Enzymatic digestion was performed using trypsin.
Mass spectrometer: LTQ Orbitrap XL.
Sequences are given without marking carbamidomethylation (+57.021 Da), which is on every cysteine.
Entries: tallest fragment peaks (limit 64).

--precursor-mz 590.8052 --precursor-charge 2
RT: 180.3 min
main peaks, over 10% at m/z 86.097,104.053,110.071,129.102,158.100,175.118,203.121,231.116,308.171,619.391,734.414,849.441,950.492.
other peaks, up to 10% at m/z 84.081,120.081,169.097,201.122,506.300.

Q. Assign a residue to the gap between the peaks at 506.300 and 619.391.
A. The gap comes to 113.091. The residue that fits is leucine or isoleucine (L/I), residue mass 113.084.

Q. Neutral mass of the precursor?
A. Evaluating 2 × (m/z − 1.00728) gives 1179.596 Da.

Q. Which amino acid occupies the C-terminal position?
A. That is arginine (R).

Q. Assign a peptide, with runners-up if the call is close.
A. MVTDDLFALR (confidence 99%)

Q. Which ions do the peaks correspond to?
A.
immonium L/I: 86.097
immonium M: 104.053
immonium F: 120.081
y1: 175.118
int(VT): 201.122
a2: 203.121
b2: 231.116
y4: 506.300
y5: 619.391
y6: 734.414
y7: 849.441
y8: 950.492